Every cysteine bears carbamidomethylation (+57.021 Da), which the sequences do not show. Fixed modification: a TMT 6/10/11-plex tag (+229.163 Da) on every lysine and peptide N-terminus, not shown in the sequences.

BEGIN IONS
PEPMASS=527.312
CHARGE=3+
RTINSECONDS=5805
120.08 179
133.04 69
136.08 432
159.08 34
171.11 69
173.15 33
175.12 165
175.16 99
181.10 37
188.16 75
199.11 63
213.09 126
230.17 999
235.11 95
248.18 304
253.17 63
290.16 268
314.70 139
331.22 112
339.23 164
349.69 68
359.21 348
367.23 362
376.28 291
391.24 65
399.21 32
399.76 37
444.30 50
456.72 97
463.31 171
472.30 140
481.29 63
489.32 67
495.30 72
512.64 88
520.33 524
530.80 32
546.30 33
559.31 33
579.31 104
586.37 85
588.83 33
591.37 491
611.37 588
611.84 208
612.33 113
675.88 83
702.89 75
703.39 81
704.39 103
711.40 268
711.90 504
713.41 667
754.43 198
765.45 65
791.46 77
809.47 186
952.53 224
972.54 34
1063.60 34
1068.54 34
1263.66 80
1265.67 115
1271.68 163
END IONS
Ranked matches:
1) EIRPTYAGSK, high, 99%
Elemental formula: C65[13C]8H120N16[15N]2O20 | Monoisotopic mass: 1578.9135 Da | Bond coverage: 8 of 9 | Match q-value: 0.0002 | Precursor neutral mass: 1578.914 Da | Stretches of unproven order: P4-T5
Fragment annotation: 136.08 Imm-Y; 230.17 tag ion; 314.70 b3^2+; 331.22 a1; 359.21 b1; 376.28 y1; 444.30 a2; 463.31 y2; 472.30 b2; 520.33 y3; 530.80 b7^2+; 546.30 y8-NH3^2+; 559.31 b8^2+; 591.37 y4; 754.43 y5; 809.47 b5-NH3; 952.53 y7; 972.54 b6-NH3

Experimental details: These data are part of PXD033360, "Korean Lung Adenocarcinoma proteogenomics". Biological source: Homo sapiens. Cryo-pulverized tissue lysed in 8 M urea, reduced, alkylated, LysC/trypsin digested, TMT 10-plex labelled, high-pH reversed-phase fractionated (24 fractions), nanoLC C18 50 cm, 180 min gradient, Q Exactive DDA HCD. Recorded for this sample: material: lung tissue; clinical group: never-smoker lung adenocarcinoma without EGFR or ALK alteration; extract: tryptic peptides, high-pH reversed-phase fraction, global proteome; fraction: 1. Digestion of the proteins employed trypsin. Peptides were fragmented with HCD and the spectra were recorded on Q Exactive.